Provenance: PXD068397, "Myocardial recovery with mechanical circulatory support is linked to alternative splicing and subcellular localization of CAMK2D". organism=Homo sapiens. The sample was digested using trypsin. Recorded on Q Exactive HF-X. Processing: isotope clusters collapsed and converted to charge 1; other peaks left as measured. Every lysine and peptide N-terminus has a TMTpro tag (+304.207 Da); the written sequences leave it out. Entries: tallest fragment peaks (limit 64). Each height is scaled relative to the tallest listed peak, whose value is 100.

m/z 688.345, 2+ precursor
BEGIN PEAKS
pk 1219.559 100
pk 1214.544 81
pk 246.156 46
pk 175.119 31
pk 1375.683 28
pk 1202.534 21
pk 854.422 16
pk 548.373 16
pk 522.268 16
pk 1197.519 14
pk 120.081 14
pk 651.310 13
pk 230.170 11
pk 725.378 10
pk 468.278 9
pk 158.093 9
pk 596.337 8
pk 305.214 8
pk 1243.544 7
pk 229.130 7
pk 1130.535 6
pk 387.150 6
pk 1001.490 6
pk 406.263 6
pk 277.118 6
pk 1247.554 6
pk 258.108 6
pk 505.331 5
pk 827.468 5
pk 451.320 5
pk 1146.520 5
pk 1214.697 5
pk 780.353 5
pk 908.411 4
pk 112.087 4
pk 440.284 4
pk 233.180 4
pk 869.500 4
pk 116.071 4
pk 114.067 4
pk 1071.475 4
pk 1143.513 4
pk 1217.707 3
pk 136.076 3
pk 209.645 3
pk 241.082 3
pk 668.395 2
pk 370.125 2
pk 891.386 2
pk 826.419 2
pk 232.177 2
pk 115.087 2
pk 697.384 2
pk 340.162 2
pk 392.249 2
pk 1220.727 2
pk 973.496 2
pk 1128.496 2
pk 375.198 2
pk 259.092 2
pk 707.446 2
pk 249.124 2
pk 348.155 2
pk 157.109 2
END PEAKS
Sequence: YQEEFEAR
Confidence: 0.99
PTMs: only the fixed ones; Theoretical neutral mass: 1374.6740 Da; Explained intensity: 43%; Protein: Heat shock protein beta-3 (HSPB3, Q12988); Location: 16-23; Measured neutral mass: 1374.675 Da
Ion assignments: y1 = 175.119, y2 = 246.156, y3 = 375.198, y4 = 522.268, y5 = 651.310, y6 = 780.353, y7 = 908.411, b1 = 468.278, b2 = 596.337, b3 = 725.378, b4 = 854.422, b5 = 1001.490, b6 = 1130.535, y1-H2O = 157.109, y1-NH3 = 158.093, y2-NH3 = 229.130, y7-NH3 = 891.386, a1 = 440.284, a3 = 697.384, a5 = 973.496, precursor = 1375.683, internal FEA = 348.155, internal QEE = 387.150, immonium R-NH3 = 112.087, immonium F = 120.081, immonium Y = 136.076, tag ion = 305.214